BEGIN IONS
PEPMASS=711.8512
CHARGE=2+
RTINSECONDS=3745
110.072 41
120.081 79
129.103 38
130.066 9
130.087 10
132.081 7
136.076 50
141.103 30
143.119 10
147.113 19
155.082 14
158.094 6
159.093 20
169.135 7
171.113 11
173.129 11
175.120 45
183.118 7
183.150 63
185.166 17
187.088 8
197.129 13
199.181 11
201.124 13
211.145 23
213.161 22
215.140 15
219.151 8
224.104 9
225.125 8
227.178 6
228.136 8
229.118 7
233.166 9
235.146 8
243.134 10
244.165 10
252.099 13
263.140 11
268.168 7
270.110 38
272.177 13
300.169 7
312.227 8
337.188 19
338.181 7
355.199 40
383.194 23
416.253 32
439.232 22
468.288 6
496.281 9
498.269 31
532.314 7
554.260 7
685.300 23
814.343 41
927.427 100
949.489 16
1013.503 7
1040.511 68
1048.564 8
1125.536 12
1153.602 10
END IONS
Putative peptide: N[Deamidated]GPIILEMDTYR
Reliability: 98%
Not ruled out: -
Bonds covered: 9 of 11 | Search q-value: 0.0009
Assigned peaks: 136.076 [imm Y], 158.094 [y(1)-17], 175.120 [y(1)], 252.099 [b(3)-18], 268.168 [int GPI], 270.110 [b(3)], 338.181 [y(2)], 355.199 [a(4)], 383.194 [b(4)], 439.232 [y(3)], 496.281 [b(5)], 554.260 [y(4)], 685.300 [y(5)], 814.343 [y(6)], 927.427 [y(7)], 1040.511 [y(8)], 1153.602 [y(9)]

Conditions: Digestion protease: trypsin. Fragmented by HCD.